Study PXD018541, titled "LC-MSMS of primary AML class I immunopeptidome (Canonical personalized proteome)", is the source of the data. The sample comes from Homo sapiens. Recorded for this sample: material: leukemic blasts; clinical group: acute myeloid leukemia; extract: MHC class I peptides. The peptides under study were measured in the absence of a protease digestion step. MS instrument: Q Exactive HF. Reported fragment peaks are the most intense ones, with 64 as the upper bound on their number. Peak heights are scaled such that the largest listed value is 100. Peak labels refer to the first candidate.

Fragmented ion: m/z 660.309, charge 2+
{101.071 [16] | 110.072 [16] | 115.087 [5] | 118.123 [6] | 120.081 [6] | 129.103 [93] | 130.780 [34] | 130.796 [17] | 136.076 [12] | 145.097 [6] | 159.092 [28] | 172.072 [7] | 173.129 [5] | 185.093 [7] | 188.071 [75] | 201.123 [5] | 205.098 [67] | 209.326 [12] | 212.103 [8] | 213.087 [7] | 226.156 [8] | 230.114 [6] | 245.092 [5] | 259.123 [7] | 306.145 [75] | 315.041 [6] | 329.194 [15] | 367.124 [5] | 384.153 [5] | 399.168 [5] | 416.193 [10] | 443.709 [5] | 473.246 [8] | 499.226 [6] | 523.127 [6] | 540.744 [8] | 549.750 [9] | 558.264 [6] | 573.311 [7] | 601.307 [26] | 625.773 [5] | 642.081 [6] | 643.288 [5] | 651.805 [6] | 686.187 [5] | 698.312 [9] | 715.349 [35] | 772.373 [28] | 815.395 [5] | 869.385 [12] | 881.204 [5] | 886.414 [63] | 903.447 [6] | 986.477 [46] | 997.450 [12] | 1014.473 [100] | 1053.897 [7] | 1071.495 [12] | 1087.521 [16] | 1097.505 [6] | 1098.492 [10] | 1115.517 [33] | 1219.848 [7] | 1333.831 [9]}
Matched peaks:
y1: 205.098
y2: 306.145
b3: 329.194
b5: 473.246
b6: 601.307
b7: 715.349
b8: 772.373
b9: 886.414
b9 2+: 443.709
b10: 1014.473
b11: 1115.517
b11 2+: 558.264
y3-H2O: 416.193
b9-NH3: 869.385
b10-NH3: 997.450
b10-NH3 2+: 499.226
b11-H2O: 1097.505
b11-NH3: 1098.492
b11-NH3 2+: 549.750
a2: 145.097
a6: 573.311
a10: 986.477
a11: 1087.521
internal NG: 172.072
internal QT-H2O: 212.103
internal QT: 230.114
immonium Q: 101.071
immonium W: 159.092
Potential peptides:
- ATRSGQNGNQTW, high
PTMs: none; Elemental formula: C53H82N20O20; Intensity explained: 60%; Backbone bonds with an ion: 8 of 11; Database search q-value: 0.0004; Protein: E3 ubiquitin-protein ligase RNF6 (RNF6, Q9Y252); Position in protein: 123-134; Species: Homo sapiens; Measured neutral mass: 1318.603 Da